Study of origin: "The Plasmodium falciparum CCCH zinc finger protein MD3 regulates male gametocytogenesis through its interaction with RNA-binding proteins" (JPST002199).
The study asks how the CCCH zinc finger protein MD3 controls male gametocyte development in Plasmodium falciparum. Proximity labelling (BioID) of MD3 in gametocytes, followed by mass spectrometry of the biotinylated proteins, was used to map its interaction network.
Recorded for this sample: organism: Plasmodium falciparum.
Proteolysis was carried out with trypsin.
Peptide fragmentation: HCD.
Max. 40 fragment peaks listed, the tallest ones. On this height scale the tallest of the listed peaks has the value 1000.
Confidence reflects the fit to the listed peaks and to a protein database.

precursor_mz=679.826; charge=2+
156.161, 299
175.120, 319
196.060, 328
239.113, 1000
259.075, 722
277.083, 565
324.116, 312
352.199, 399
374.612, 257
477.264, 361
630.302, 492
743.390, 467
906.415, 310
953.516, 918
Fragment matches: 630.302 is y5+ | 743.390 is y6+ +I | 953.516 is y8+ +PL | 477.264 is y8++ | 277.083 is b2+ +EM[Oxidation] | 259.075 is b2-H2O+ | 239.113 is int. HT
Best candidate: EM[Oxidation]EPLIMNHTK 0.90
Modified residues: oxidation on M2 | Elemental formula: C57H95N15O19S2 | Monoisotopic mass: 1357.6370 Da | Matched intensity: 67% | Precursor neutral mass: 1357.637 Da | Order taken from the database: E1-M2, P4-L5, M7-K11